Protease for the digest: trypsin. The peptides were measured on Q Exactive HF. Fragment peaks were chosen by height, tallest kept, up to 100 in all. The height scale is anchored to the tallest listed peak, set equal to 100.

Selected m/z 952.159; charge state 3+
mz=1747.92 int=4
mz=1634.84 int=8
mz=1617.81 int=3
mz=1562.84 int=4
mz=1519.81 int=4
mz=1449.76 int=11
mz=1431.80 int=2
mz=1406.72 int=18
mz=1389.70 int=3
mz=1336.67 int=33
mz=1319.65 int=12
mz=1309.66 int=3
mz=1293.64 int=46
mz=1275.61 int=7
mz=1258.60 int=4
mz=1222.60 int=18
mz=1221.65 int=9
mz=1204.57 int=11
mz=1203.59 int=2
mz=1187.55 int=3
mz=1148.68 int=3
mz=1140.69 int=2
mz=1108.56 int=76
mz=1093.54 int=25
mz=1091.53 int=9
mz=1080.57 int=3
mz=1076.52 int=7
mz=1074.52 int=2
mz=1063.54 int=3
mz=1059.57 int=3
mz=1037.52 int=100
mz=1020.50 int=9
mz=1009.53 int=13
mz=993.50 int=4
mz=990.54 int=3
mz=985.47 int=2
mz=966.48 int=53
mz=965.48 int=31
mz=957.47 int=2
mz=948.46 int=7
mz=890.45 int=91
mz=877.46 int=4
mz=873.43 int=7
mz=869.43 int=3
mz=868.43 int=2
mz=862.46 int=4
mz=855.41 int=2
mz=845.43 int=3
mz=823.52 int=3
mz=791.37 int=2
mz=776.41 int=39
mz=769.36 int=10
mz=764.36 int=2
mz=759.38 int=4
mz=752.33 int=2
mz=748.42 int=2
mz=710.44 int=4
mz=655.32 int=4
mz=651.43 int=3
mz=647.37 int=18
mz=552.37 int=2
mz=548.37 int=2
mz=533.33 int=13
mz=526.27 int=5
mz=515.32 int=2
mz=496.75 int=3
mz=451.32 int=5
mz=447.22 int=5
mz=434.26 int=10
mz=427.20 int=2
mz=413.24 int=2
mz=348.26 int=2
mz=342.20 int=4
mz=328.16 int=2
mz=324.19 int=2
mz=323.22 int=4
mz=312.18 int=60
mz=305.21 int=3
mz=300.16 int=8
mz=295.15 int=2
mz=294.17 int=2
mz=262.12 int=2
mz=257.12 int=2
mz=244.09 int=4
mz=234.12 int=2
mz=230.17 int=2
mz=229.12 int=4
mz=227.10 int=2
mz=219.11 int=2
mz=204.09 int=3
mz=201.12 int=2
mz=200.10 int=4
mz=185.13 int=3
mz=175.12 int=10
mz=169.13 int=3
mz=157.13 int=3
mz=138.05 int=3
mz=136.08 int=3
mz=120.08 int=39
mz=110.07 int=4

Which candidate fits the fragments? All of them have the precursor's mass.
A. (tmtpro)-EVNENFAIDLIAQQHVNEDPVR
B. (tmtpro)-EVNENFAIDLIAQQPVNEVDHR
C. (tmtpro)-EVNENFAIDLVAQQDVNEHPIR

Selected: B, (tmtpro)-EVNENFAIDLIAQQPVNEVDHR.

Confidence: 99%
Fragment matches:
110.07,imm H
120.08,imm F
157.13,internal AI-CO
175.12,y1
185.13,internal AI
200.10,internal AQ
201.12,internal ID-CO
219.11,internal FA
229.12,internal ID
234.12,internal NF-CO
244.09,internal NE
257.12,internal QQ
262.12,internal NF
294.17,y2-H2O
295.15,y2-NH3
300.16,internal AID
305.21,intact tag
312.18,y2
328.16,y5^2
342.20,internal IDL
413.24,internal AIDL
427.20,y3
434.26,b1
447.22,internal FAID
515.32,b2-H2O
526.27,y4
533.33,b2
647.37,b3
655.32,y5
748.42,a4
752.33,y6-NH3
759.38,b4-NH3
769.36,y6
776.41,b4
862.46,a5
868.43,y7
873.43,b5-NH3
890.45,b5
948.46,y8-NH3
965.48,y8
1009.53,a6
1020.50,b6-NH3
1037.52,b6
1076.52,y9-NH3
1080.57,a7
1091.53,b7-NH3
1093.54,y9
1108.56,b7
1203.59,y10-H2O
1204.57,y10-NH3
1221.65,b8
1275.61,y11-NH3
1319.65,b9-NH3
1336.67,b9
1449.76,b10
1562.84,b11